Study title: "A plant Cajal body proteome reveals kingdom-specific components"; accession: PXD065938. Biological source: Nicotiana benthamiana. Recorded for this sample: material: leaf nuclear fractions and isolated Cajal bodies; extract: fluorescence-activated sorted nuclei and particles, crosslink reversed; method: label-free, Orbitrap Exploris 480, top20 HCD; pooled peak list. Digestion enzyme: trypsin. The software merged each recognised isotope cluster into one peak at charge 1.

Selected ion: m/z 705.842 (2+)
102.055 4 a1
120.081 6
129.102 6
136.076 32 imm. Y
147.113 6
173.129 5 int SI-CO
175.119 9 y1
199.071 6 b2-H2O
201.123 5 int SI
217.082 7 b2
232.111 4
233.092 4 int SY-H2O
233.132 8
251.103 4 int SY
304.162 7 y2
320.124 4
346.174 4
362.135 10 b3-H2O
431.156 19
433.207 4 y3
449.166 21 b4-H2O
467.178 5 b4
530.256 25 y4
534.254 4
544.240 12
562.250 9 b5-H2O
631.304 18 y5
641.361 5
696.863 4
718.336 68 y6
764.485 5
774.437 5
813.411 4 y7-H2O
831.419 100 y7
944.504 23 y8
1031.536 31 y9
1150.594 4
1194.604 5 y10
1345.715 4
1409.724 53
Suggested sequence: ESYSILSTPEER
Certainty: 99%
Monoisotopic mass: 1409.6674 Da
Matched intensity: 73%
Neutral mass: 1409.669 Da
Order not shown by the fragments: E1-S2